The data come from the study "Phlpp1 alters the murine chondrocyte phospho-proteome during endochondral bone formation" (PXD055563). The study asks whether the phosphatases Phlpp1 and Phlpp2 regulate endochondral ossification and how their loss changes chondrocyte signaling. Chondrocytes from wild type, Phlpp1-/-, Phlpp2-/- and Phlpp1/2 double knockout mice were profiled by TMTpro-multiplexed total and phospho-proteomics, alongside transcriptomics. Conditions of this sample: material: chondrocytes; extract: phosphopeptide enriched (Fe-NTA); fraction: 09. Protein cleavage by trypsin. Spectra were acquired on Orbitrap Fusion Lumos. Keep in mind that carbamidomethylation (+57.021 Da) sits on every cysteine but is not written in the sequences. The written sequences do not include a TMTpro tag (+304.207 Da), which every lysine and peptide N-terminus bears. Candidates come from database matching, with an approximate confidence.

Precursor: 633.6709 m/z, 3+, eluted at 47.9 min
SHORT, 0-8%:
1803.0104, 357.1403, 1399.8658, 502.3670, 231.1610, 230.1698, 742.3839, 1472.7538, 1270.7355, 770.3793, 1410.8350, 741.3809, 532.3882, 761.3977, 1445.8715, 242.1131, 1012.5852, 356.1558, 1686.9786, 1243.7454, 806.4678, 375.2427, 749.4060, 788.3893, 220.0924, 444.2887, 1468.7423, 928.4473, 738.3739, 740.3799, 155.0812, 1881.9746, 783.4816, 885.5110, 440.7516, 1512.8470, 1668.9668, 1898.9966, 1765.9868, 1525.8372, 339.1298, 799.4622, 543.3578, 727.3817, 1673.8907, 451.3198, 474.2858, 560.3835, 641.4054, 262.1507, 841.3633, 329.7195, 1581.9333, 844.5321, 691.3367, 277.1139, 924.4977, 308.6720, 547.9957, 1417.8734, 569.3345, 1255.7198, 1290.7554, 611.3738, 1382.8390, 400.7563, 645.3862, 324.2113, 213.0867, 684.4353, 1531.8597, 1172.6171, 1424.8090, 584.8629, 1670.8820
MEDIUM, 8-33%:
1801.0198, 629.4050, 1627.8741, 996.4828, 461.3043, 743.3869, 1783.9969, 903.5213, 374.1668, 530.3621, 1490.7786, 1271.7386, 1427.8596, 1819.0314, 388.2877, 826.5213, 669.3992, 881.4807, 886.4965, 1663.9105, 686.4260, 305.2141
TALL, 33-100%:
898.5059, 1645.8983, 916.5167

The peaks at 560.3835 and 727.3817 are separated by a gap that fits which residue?
Subtraction gives 166.9982, which matches the residue mass of serine (S) with phosphorylation (166.9984).

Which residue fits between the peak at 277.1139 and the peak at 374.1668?
Observed 97.0529, residue mass 97.0528, matched to proline (P).

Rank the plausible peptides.
RVS(+79.97)GPDPKPGSN, probability 99%

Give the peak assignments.
m/z 220.0924: y2
m/z 231.1610: b1²⁺
m/z 242.1131: internal-PGS
m/z 277.1139: y3
m/z 305.2141: intact tag
m/z 356.1558: y4-H2O
m/z 357.1403: y4-NH3
m/z 374.1668: y4
m/z 532.3882: a2
m/z 543.3578: b2-NH3
m/z 560.3835: b2
m/z 629.4050: b3-H3PO4
m/z 645.3862: internal-DPK
m/z 684.4353: internal-PKPG
m/z 686.4260: b4-H3PO4
m/z 727.3817: b3
m/z 783.4816: b5-H3PO4
m/z 806.4678: y5
m/z 885.5110: y6-H2O
m/z 886.4965: y6-NH3
m/z 898.5059: b6-H3PO4
m/z 903.5213: y6
m/z 996.4828: b6
m/z 1172.6171: y9
m/z 1427.8596: b8-H3PO4
m/z 1525.8372: b8
m/z 1581.9333: b10-H3PO4
m/z 1668.9668: b11-H3PO4
m/z 1898.9966: parent

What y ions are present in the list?
y2, y3, y4, y5, y6 and y9.

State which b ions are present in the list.
b1, b2, b3, b6 and b8.

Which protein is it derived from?
Ubiquitin-like modifier-activating enzyme 1 (Uba1, Q02053), residues 11 to 22.

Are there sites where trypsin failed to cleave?
It contains 1, located after R1.